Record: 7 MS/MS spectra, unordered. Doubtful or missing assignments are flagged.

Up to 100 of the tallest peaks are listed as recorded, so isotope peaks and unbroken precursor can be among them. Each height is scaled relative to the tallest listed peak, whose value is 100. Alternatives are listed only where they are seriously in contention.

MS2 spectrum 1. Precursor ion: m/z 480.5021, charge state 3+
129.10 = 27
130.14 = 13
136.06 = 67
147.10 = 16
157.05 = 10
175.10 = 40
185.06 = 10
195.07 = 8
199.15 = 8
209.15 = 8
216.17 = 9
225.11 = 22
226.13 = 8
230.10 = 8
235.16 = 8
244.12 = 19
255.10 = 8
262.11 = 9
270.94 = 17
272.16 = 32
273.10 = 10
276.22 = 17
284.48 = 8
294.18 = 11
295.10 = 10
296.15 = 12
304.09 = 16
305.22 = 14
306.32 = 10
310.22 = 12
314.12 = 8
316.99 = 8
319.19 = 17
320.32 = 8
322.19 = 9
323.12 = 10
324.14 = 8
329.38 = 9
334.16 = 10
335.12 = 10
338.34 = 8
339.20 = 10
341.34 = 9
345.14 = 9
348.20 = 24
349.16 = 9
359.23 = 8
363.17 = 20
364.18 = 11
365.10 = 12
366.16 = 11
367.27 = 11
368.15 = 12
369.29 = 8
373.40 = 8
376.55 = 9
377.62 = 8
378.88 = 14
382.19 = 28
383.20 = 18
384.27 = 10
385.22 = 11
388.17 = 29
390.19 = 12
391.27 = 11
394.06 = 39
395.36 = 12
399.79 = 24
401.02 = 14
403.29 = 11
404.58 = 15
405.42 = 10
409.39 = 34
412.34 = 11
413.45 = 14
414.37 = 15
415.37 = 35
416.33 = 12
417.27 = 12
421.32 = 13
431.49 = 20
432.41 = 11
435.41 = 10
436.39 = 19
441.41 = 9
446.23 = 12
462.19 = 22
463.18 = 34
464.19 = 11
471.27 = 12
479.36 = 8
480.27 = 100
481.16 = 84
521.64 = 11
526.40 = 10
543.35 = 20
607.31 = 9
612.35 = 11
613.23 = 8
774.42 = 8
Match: HSHS(+79.97)HS(+79.97)PM(+15.99)STR - 0.80; HS(+79.97)HSHS(+79.97)PM(+15.99)STR - 0.15
Assigned peaks (first sequence): 175.10 y1 | 276.22 y2 | 363.17 y3 | 607.31 y5 | 774.42 y6 | 225.11 b2

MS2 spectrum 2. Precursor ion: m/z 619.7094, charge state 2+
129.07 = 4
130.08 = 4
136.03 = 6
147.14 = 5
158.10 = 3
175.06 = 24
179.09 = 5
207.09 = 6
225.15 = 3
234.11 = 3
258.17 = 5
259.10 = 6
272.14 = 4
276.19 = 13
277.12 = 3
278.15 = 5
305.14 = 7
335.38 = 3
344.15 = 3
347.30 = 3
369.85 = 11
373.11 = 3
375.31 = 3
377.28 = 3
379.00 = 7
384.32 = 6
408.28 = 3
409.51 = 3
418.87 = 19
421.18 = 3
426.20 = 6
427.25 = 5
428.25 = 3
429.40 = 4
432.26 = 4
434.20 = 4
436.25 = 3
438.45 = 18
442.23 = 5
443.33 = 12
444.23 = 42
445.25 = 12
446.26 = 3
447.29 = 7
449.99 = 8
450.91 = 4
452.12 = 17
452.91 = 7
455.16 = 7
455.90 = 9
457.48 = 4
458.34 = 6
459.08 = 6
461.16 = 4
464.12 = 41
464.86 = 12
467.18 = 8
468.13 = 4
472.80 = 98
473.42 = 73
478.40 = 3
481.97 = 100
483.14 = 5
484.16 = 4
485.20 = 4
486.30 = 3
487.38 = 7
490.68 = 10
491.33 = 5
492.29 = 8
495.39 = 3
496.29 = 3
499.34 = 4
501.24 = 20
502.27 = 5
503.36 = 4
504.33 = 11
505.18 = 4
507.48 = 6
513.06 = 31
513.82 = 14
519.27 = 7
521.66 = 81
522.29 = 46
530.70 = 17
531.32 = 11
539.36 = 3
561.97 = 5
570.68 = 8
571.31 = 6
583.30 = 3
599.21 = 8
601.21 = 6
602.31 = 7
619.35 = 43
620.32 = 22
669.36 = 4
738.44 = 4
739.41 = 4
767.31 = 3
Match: S(+79.97)HS(+79.97)RS(+79.97)PATR - 0.99
Chemical formula: C39H70N17O23P3 | Calculated monoisotopic mass: 1237.4043 Da | Precursor error: -0.1 ppm | Explained intensity: 14% | Bonds covered: 5 of 8
Assigned peaks: 175.06 y1 | 276.19 y2 | 347.30 y3 | 444.23 y4 | 305.14 b2 | 513.06 y5-H3PO4 | 669.36 y6-H3PO4 | 418.87 y7-H3PO4++ | 207.09 b2-H3PO4 | 445.25 y4 isotope

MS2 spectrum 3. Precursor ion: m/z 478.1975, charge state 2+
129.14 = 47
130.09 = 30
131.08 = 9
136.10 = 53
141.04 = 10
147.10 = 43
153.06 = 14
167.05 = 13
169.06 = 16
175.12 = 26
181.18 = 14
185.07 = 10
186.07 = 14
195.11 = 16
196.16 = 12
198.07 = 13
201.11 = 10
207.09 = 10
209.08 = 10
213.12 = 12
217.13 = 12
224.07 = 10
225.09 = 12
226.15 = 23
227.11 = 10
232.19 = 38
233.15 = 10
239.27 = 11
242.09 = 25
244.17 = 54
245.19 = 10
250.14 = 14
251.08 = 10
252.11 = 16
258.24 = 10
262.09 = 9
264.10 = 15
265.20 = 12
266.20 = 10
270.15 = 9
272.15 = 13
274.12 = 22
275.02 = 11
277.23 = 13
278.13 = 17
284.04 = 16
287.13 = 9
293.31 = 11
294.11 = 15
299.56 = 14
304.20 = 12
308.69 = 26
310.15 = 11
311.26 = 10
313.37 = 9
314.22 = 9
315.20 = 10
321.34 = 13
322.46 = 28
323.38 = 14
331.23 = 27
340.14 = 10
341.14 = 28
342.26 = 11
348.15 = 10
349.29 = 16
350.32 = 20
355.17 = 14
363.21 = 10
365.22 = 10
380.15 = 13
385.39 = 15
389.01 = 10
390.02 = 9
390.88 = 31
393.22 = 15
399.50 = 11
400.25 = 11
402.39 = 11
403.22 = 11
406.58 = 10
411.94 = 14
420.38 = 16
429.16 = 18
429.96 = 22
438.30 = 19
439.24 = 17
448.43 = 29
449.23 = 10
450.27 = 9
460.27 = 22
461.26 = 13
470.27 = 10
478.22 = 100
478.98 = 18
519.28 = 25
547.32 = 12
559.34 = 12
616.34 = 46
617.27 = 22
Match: SAT(+79.97)PATDGR - 0.75; S(+79.97)ATPATDGR - 0.20
Assigned peaks (first sequence): 175.12 y1 | 232.19 y2 | 519.28 y5 | 616.34 y6 | 308.69 y6++ | 340.14 b3 | 242.09 b3-H3PO4 | 429.16 parent-H3PO4++ | 617.27 y6 isotope

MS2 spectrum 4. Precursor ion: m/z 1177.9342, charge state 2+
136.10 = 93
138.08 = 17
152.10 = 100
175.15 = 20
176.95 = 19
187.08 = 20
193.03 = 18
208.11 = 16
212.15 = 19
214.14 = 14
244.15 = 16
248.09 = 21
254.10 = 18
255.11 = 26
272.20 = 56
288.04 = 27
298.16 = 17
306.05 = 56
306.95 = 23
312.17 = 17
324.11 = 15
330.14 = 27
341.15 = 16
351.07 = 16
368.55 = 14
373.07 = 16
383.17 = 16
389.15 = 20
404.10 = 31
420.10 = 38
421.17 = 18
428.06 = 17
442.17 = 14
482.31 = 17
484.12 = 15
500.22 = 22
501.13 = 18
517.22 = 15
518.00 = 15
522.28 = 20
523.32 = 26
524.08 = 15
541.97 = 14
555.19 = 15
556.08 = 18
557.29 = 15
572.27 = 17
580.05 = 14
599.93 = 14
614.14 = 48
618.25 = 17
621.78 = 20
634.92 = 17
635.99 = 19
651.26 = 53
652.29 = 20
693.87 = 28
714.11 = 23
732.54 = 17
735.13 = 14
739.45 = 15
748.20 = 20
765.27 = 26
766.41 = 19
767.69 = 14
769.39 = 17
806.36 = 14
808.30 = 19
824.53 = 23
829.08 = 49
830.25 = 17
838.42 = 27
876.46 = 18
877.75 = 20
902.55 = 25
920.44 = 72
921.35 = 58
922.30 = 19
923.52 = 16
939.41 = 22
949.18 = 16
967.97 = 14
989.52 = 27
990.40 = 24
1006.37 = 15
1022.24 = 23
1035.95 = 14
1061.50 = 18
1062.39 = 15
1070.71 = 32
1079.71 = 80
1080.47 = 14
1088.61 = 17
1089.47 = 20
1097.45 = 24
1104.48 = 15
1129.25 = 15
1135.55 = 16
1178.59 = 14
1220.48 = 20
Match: unknown

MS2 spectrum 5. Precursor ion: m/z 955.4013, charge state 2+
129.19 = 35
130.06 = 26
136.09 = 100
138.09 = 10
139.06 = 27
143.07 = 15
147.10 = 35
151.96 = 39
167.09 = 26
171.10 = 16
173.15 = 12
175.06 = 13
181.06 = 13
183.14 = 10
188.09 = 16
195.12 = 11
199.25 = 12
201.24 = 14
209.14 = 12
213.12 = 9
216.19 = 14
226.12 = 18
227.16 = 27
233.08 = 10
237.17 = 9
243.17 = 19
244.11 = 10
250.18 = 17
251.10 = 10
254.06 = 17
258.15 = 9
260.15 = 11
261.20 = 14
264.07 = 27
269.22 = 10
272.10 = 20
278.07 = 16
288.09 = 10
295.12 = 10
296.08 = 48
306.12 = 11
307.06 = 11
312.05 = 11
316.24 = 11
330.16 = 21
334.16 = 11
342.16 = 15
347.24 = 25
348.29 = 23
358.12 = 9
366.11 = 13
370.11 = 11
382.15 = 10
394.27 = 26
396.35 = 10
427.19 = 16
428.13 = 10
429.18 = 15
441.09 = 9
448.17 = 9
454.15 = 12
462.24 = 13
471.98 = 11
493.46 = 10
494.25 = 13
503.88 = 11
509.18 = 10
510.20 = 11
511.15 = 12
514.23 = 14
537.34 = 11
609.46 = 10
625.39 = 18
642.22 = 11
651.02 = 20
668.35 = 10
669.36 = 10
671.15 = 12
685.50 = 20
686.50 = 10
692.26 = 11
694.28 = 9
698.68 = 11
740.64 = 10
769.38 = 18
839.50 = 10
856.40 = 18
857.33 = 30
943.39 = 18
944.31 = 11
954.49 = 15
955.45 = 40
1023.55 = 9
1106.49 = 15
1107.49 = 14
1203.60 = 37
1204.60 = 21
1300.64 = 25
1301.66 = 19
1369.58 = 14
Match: no confident match

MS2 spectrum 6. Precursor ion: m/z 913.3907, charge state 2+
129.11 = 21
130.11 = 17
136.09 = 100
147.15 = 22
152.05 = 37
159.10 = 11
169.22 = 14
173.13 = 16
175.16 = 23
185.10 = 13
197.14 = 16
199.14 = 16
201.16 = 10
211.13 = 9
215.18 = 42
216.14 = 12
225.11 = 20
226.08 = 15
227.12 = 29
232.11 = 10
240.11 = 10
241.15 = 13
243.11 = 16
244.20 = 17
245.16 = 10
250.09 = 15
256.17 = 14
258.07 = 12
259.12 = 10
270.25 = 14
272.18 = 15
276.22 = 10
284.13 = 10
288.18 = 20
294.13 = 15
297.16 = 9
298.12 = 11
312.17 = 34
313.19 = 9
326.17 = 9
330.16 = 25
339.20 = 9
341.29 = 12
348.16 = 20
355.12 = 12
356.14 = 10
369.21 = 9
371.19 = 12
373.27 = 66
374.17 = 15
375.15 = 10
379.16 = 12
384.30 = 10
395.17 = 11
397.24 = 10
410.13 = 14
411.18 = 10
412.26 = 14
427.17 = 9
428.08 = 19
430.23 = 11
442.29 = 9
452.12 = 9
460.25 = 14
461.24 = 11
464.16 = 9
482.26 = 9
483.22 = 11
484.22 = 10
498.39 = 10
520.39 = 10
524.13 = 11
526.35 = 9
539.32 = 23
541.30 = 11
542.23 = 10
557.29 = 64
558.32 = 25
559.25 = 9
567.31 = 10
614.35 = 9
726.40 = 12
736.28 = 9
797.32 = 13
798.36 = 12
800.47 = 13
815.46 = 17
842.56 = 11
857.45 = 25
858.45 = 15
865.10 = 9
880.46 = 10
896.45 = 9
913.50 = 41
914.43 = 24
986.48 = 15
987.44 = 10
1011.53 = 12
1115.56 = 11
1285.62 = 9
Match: ELSLS(+79.97)TEEGNEPSPEK - 0.65; ELSLST(+79.97)EEGNEPSPEK - 0.15; ELS(+79.97)LSTEEGNEPSPEK - 0.15
Assigned peaks (first sequence): 147.15 y1 | 276.22 y2 | 373.27 y3 | 460.25 y4 | 557.29 y5 | 800.47 y7 | 857.45 y8 | 986.48 y9 | 1115.56 y10 | 243.11 b2 | 330.16 b3 | 129.11 y1-H2O | 442.29 y4-H2O | 539.32 y5-H2O | 1285.62 y12-H3PO4 | 225.11 b2-H2O | 312.17 b3-H2O | 215.18 a2 | 374.17 y3 isotope | 558.32 y5 isotope | 858.45 y8 isotope | 987.44 y9 isotope

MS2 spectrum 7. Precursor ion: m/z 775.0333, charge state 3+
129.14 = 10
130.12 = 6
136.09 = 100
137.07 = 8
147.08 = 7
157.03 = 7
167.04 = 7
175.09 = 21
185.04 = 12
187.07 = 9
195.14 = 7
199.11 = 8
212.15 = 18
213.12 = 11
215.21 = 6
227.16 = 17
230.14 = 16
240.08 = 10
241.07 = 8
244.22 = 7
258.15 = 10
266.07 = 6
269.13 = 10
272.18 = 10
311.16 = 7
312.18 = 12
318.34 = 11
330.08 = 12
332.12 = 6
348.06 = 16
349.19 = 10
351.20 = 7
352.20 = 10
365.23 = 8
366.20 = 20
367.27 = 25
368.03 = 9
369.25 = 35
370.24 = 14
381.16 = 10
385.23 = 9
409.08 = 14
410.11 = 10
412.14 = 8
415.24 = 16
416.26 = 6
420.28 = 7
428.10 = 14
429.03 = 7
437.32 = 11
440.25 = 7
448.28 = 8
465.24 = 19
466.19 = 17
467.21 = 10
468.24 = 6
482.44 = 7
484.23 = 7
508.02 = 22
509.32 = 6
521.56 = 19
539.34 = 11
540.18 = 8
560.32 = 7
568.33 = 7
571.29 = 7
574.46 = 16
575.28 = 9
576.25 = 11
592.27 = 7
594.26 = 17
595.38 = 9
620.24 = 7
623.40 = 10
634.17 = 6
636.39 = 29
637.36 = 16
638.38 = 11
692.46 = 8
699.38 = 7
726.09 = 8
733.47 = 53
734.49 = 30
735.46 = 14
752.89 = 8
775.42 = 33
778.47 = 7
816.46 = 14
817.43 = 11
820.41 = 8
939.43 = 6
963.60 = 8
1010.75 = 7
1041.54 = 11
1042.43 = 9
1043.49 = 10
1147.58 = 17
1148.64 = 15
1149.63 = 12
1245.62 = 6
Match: none found

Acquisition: Source organism: Mus musculus. Instrument used: Orbitrap Fusion Lumos. Fragment m/z values are accurate only to about 0.5.